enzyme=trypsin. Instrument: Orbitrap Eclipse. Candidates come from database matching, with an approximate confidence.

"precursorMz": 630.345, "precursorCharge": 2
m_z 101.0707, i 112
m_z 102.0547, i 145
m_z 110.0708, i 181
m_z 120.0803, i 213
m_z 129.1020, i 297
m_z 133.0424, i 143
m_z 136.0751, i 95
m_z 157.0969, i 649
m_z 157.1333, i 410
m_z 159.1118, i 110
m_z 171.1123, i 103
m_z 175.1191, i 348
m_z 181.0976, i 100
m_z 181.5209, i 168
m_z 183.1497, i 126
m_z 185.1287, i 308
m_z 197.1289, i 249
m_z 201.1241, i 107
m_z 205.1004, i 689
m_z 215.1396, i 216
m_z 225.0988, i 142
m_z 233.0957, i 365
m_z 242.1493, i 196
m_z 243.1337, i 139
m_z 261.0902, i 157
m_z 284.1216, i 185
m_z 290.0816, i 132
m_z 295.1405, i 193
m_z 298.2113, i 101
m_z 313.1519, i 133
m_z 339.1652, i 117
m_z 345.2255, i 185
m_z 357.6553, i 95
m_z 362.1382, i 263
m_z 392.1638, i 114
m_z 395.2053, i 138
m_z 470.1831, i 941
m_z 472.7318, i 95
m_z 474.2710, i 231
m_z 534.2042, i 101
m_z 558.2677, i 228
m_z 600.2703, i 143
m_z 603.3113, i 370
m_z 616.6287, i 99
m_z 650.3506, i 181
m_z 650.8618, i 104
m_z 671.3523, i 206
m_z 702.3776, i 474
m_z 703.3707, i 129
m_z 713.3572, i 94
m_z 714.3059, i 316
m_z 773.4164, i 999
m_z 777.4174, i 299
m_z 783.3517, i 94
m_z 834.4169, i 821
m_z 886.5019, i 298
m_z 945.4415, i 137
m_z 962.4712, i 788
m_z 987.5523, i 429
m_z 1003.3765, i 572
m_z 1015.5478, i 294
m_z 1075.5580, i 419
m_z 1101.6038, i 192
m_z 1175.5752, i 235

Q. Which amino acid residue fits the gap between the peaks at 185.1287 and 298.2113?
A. The residue matching the gap of 113.0826 is leucine or isoleucine (L/I), residue mass 113.0841.

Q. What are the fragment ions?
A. 175.12: y1 +R, 395.21: y3 +GY, 558.27: y4 +Y, 671.35: y5 +I, 834.42: y6 +Y, 962.47: y7 +Q, 1075.56: y8 +I, 185.13: b2 +AI, 298.21: b3 +I, 945.44: y7-NH3, 157.13: a2, 101.07: imm. Q, 136.08: imm. Y

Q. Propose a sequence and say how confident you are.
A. {"AIIQYIYGYR": "high, 99%"}

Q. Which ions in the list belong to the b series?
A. b2 and b3.

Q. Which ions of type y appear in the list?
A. y1, y3, y4, y5, y6, y7 and y8.